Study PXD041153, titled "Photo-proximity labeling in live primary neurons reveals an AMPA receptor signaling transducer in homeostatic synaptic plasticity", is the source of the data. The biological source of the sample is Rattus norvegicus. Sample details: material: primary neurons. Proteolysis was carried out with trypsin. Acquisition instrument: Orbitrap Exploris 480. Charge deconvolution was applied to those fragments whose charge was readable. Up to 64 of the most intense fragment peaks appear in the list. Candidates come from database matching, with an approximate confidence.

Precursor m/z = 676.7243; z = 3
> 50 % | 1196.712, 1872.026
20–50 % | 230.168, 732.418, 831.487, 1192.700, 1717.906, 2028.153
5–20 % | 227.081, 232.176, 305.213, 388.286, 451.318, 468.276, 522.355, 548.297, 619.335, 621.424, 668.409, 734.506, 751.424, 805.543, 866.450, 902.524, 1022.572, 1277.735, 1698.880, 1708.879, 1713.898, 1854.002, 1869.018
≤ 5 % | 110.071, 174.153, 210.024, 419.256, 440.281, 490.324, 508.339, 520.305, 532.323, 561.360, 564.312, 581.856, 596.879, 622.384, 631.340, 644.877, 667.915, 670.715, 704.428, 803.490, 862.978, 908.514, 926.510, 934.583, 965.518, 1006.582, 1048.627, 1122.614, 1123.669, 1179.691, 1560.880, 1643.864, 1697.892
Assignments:
451.318 → y1 +K(tmtpro)
508.339 → y2 +G
622.384 → y3 +N
751.424 → y4 +E
866.450 → y5 +D
965.518 → y6 +V
1560.880 → y8 +YK(tmtpro)
468.276 → b1 +(tmtpro)-Y
631.340 → b2 +Y
532.323 → b3++ +K(tmtpro)
581.856 → b4++ +V
1277.735 → b5 +D
440.281 → a1
670.715 → prec-H2O+++
2028.153 → prec
305.213 → cleaved tag
Match: (tmtpro)-YYK(tmtpro)VDENGK(tmtpro)
Confidence in the match: fairly confident, 90%
Lower-ranked matches: n/a
Molecular formula: C74[13C]21H149N15[15N]6O26 | Share of listed intensity explained: 19% | Bonds covered: 8 of 8 | Precursor neutral mass: 2027.151 Da | Stretches of unproven order: none